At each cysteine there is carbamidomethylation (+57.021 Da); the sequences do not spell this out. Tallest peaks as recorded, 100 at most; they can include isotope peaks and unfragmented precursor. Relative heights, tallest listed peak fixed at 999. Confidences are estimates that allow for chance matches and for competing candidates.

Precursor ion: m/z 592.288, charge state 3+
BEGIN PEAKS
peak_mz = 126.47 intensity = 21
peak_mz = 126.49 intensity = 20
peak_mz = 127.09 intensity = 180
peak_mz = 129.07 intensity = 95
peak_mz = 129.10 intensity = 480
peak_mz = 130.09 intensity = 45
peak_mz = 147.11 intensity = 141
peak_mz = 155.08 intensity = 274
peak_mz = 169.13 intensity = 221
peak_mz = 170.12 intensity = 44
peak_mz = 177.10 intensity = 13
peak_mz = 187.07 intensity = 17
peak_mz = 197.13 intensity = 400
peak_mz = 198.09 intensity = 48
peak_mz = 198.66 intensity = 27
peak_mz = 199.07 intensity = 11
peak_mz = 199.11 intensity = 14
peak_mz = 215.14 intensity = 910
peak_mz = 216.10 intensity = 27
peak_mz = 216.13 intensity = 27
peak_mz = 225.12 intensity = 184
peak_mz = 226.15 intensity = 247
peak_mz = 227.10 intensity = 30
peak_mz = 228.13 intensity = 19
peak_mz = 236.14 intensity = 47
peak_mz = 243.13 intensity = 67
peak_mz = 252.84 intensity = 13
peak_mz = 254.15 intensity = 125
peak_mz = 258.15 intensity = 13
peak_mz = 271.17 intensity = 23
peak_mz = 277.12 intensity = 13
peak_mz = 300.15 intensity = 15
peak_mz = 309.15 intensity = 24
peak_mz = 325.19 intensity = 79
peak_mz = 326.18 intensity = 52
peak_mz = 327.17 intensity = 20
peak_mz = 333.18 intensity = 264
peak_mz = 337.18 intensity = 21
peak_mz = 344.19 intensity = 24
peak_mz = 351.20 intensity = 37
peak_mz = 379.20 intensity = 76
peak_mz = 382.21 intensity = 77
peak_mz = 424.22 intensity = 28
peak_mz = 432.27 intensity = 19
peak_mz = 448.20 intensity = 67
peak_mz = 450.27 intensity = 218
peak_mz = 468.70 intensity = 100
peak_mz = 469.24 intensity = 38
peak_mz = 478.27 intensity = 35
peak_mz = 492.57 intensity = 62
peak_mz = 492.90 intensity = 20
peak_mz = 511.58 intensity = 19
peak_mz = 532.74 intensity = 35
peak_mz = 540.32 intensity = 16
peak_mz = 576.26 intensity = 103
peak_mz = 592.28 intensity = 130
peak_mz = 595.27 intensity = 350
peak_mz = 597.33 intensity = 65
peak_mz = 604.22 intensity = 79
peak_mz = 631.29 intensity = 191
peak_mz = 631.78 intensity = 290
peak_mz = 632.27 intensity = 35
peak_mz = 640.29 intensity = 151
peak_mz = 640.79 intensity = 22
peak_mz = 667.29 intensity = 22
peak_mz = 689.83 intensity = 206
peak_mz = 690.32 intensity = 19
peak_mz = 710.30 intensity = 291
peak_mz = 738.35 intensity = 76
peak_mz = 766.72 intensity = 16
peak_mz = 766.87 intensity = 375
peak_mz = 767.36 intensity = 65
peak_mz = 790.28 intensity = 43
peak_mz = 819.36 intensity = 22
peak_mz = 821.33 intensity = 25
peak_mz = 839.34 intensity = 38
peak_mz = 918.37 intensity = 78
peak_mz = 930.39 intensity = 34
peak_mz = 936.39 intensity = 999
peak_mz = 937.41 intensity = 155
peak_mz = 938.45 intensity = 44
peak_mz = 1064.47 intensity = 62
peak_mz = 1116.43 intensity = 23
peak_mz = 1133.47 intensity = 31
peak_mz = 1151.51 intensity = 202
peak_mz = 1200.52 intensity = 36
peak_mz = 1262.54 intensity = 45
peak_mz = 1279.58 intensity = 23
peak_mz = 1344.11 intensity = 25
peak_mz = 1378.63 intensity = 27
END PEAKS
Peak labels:
* 147.11 = y1
* 333.18 = y3
* 448.20 = y4
* 595.27 = y5
* 710.30 = y6
* 839.34 = y7
* 936.39 = y8
* 468.70 = y8^2
* 1064.47 = y9
* 532.74 = y9^2
* 1151.51 = y10
* 576.26 = y10^2
* 1279.58 = y11
* 640.29 = y11^2
* 1378.63 = y12
* 689.83 = y12^2
* 738.35 = y13^2
* 492.57 = y13^3
* 766.87 = y14^2
* 243.13 = b2
* 300.15 = b3
* 129.10 = y1-H2O
* 130.09 = y1-NH3
* 258.15 = y2-H2O
* 821.33 = y7-H2O
* 918.37 = y8-H2O
* 1262.54 = y11-NH3
* 631.29 = y11-H2O^2
* 631.78 = y11-NH3^2
* 225.12 = b2-H2O
* 379.20 = b4-H2O
* 478.27 = b5-H2O
* 215.14 = a2
* 127.09 = internal GP-CO
* 155.08 = internal GP
* 169.13 = internal PV-CO
* 187.07 = internal GE
* 197.13 = internal PV
* 198.09 = internal QS-H2O
* 199.11 = internal PE-CO
* 216.10 = internal QS
* 216.13 = internal SK
* 226.15 = internal KP
* 227.10 = internal PE
* 228.13 = internal VQ
* 254.15 = internal GPV
* 325.19 = internal PVQ
* 326.18 = internal QSK-H2O
* 344.19 = internal QSK
* 382.21 = internal GPVQ
* 604.22 = internal PEN[Deamidated]FD
* 492.90 = y13^3+i
* 640.79 = y11^2+i
* 767.36 = y14^2+i
Likeliest peptide: EIGPVQSKPEN[Deamidated]FDGEK, 99%
Modifications: deamidation on N11
Calculated monoisotopic mass: 1773.8421 Da
Cleavages seen: 13 of 15
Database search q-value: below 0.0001
Species: Sordaria macrospora
Neutral mass: 1773.842 Da
Order not fixed by the main ion series: E1-I2, G14-E15

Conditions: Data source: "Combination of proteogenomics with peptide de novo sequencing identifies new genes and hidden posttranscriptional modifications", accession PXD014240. Sample organism: Sordaria macrospora. Experimental condition: strain: R19027 (wild type); genotype: wild type; genome: PRJNA391581; material: mycelium; time: 7 days; medium: BMM liquid medium; method: trypsin digestion, pH 8. Proteins were cut into peptides with trypsin.